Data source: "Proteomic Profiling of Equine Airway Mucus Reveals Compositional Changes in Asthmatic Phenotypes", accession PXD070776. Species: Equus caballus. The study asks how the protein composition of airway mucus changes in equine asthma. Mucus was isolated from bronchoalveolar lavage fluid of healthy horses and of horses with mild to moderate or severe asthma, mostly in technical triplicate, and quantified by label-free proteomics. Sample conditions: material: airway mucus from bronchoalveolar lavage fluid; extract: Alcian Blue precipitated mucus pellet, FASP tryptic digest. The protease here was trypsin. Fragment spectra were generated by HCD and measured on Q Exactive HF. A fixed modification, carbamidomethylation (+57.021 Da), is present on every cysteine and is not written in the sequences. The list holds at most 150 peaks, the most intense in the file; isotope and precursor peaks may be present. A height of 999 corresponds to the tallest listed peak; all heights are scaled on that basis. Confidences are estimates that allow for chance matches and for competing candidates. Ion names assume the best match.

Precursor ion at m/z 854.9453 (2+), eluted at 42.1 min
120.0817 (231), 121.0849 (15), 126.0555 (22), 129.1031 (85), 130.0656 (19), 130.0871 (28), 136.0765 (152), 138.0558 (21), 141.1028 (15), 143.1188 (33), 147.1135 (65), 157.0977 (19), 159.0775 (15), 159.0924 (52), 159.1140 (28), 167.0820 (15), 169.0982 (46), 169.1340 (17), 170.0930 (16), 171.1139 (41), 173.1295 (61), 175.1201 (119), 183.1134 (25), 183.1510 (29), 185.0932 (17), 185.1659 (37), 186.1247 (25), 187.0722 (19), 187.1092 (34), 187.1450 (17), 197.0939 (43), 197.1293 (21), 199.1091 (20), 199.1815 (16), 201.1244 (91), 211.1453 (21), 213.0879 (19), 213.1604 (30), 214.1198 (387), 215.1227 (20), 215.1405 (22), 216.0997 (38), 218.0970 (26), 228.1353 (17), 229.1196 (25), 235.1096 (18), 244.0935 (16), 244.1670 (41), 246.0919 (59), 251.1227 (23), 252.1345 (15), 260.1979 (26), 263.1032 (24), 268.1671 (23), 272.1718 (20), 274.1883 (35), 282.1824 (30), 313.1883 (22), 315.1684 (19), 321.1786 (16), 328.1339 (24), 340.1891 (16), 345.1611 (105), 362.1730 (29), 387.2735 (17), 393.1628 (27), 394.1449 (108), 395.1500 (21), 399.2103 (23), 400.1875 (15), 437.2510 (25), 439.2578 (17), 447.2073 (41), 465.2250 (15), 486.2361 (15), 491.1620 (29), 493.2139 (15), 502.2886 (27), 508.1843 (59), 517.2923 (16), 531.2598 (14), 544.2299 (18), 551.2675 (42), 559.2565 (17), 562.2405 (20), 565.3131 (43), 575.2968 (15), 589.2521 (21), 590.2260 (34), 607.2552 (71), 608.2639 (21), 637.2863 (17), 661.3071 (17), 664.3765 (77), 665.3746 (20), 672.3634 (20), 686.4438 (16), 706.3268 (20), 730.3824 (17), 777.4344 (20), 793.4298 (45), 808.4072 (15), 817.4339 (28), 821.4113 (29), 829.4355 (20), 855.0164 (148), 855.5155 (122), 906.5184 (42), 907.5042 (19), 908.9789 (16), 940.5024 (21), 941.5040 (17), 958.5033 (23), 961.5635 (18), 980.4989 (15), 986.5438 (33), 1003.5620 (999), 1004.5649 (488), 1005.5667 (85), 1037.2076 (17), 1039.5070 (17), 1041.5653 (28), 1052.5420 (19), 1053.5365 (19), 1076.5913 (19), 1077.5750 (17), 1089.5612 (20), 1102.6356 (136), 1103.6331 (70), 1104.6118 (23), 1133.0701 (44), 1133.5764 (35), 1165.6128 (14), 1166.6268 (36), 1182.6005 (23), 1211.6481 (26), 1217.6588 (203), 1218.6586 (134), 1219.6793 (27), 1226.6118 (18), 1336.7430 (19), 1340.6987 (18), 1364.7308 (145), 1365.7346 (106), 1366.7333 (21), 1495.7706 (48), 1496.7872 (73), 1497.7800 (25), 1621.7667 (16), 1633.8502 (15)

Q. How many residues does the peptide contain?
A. Residue count: 14.

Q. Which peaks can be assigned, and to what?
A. 120.0817: imm(F); 121.0849: imm(F) isotope; 136.0765: imm(Y); 169.1340: int VP-CO; 175.1201: y1; 183.1510: int PL-CO; 186.1247: a2; 197.0939: b2-NH3; 197.1293: int VP; 201.1244: int EV-CO; 211.1453: int PL; 214.1198: b2; 215.1227: b2 isotope; 218.0970: int NM-CO; 228.1353: int VQ; 229.1196: int EV; 235.1096: int FD-CO; 246.0919: int NM; 263.1032: int FD; 274.1883: y2; 328.1339: b3-NH3; 340.1891: int PLE; 345.1611: b3; 362.1730: int FDV; 393.1628: int NMF; 394.1449: int MFD; 395.1500: int MFD isotope; 437.2510: y3; 439.2578: int VPLE; 493.2139: int MFDV; 502.2886: y8^2; 565.3131: y4; 589.2521: b5-H2O; 590.2260: b5-NH3; 607.2552: b5; 608.2639: b5 isotope; 664.3765: y5; 665.3746: y5 isotope; 706.3268: b6; 730.3824: int PLEVQY; 793.4298: y6; 906.5184: y7; 986.5438: y8-NH3; 1003.5620: y8; 1004.5649: y8 isotope; 1005.5667: y8 2nd isotope; 1102.6356: y9; 1103.6331: y9 isotope; 1217.6588: y10; 1218.6586: y10 isotope; 1364.7308: y11; 1365.7346: y11 isotope; 1366.7333: y11 2nd isotope; 1495.7706: y12

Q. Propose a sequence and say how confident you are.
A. VNMFDVPLEVQYVR
How sure: 99%

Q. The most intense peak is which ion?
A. The ion at m/z 1003.5620 is y8, corresponding to the last 8 residues (PLEVQYVR), charge 1+.

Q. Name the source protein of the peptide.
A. Milk fat globule EGF and factor V/VIII domain containing (MFGE8, F7B0S3), residues 308 to 321 (shared; other genes: 1).